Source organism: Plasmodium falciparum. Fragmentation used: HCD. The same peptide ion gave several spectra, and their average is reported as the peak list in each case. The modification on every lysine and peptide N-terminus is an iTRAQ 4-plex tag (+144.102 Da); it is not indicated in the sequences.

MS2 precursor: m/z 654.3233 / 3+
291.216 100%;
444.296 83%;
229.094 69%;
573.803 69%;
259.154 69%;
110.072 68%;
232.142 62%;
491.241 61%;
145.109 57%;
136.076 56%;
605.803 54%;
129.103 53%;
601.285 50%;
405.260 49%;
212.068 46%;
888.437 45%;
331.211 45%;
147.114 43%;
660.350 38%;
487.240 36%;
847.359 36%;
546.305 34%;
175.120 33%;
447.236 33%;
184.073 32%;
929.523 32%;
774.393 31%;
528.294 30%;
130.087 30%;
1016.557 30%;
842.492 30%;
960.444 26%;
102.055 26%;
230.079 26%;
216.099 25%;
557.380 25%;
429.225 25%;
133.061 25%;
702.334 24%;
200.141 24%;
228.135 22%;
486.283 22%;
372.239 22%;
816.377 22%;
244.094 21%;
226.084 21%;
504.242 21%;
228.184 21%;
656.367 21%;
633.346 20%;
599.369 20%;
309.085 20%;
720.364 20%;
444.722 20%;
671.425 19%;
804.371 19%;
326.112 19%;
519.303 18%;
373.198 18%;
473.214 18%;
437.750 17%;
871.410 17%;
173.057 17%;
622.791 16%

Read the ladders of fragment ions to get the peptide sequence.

At charge 3+, a precursor m/z of 654.3233 gives a neutral mass of 1959.948 Da.

y series, read from the C-terminus, starting from water plus a proton (19.018):
y1 175.120: +156.102 = R
y2 232.142: +57.022 = G
y3 331.211: +99.069 = V
y4 444.296: +113.085 = L/I
y5 557.380: +113.084 = L/I
y6 671.425: +114.045 = N
y8 842.492: +171.067 = perhaps G + N (order unknown)
y9 929.523: +87.031 = S
y10 1016.557: +87.034 = S
MH+ exceeds the last y ion by 944.40, corresponding to a stretch of undetermined residues

b fragments, read from the N-terminus, starting with one proton (1.007):
b1 259.154: +258.147 = N with the terminal +144.10
b2 373.198: +114.044 = N
b3 487.240: +114.042 = N
b4 601.285: +114.045 = N
b5 702.334: +101.049 = T
b6 816.377: +114.043 = N

From b 816.377, y 1016.557 and the neutral mass: 129.03 = E

These steps get as far as NNNNTNESS{171.067}NLLVGR, leaving the gaps open. Read L as L or I.

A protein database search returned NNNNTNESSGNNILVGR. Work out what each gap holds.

171.067 = GN (calculated 171.064)
Its calculated mass is 1959.948 Da, and the precursor gives 1959.948.

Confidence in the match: firm, 99%
Fragment ions:
102.055  immonium E
145.109  cleaved tag
175.120  y1
232.142  y2
259.154  b1
331.211  y3
373.198  b2
444.296  y4
487.240  b3
557.380  y5
601.285  b4
671.425  y6
702.334  b5
816.377  b6
842.492  y8
929.523  y9
1016.557  y10